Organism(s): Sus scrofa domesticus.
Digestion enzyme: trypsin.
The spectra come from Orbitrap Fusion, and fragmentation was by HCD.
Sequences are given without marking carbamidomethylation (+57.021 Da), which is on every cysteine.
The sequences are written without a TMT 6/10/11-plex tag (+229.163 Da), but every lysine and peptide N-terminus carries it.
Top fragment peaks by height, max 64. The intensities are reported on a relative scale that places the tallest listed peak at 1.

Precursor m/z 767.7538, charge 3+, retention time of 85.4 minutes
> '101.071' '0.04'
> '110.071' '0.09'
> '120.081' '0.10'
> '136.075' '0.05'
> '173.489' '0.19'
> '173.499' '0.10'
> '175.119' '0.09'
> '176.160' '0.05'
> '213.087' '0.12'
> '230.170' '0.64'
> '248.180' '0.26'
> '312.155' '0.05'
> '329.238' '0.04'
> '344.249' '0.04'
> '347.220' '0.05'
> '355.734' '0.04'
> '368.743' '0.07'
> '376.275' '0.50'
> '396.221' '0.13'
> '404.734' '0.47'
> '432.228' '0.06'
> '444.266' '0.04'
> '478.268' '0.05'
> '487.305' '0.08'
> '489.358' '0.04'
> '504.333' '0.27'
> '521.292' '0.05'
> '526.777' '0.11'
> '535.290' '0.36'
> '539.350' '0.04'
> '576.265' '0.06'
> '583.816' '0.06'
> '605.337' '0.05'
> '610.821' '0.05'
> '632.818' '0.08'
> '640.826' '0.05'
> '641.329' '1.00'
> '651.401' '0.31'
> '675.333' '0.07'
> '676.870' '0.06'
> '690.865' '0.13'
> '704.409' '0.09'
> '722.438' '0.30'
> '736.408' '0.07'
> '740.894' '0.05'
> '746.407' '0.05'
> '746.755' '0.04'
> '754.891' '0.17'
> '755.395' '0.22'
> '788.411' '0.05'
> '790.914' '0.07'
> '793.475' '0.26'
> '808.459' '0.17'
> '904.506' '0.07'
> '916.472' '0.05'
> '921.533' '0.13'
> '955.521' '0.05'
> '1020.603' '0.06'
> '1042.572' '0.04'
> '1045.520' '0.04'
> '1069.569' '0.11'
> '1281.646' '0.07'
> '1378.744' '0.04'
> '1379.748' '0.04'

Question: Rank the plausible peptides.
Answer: RLGHDFNPDVQAAFQK - 0.99

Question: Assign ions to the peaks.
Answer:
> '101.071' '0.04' immonium Q
> '110.071' '0.09' immonium H
> '120.081' '0.10' immonium F
> '136.075' '0.05' n/a
> '173.489' '0.19' n/a
> '173.499' '0.10' n/a
> '175.119' '0.09' n/a
> '176.160' '0.05' n/a
> '213.087' '0.12' internal PD
> '230.170' '0.64' whole tag
> '248.180' '0.26' n/a
> '312.155' '0.05' internal PDV
> '329.238' '0.04' n/a
> '344.249' '0.04' n/a
> '347.220' '0.05' b4^2+
> '355.734' '0.04' n/a
> '368.743' '0.07' n/a
> '376.275' '0.50' y1
> '396.221' '0.13' b5-NH3^2+
> '404.734' '0.47' b5^2+
> '432.228' '0.06' n/a
> '444.266' '0.04' n/a
> '478.268' '0.05' b6^2+
> '487.305' '0.08' y2-NH3
> '489.358' '0.04' n/a
> '504.333' '0.27' y2
> '521.292' '0.05' n/a
> '526.777' '0.11' b7-NH3^2+
> '535.290' '0.36' b7^2+
> '539.350' '0.04' b3-NH3
> '576.265' '0.06' n/a
> '583.816' '0.06' b8^2+
> '605.337' '0.05' n/a
> '610.821' '0.05' n/a
> '632.818' '0.08' b9-NH3^2+
> '640.826' '0.05' n/a
> '641.329' '1.00' b9^2+
> '651.401' '0.31' y3
> '675.333' '0.07' n/a
> '676.870' '0.06' n/a
> '690.865' '0.13' b10^2+
> '704.409' '0.09' n/a
> '722.438' '0.30' y4
> '736.408' '0.07' n/a
> '740.894' '0.05' n/a
> '746.407' '0.05' n/a
> '746.755' '0.04' n/a
> '754.891' '0.17' b11^2+
> '755.395' '0.22' b11^2+ isotope
> '788.411' '0.05' n/a
> '790.914' '0.07' n/a
> '793.475' '0.26' y5
> '808.459' '0.17' b5
> '904.506' '0.07' y6-NH3
> '916.472' '0.05' n/a
> '921.533' '0.13' y6
> '955.521' '0.05' b6
> '1020.603' '0.06' y7
> '1042.572' '0.04' n/a
> '1045.520' '0.04' n/a
> '1069.569' '0.11' b7
> '1281.646' '0.07' b9
> '1378.744' '0.04' n/a
> '1379.748' '0.04' n/a

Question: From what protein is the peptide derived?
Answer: Globin domain-containing protein (LOC100515788, A0A8D0K794), residues 200 to 215; the same sequence is also encoded elsewhere (other genes: 3).

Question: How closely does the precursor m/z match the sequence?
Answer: The calculated value is m/z 767.7550, and the resulting error is -1.6 ppm.

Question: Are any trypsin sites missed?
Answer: Yes; the enzyme missed 1, after R1.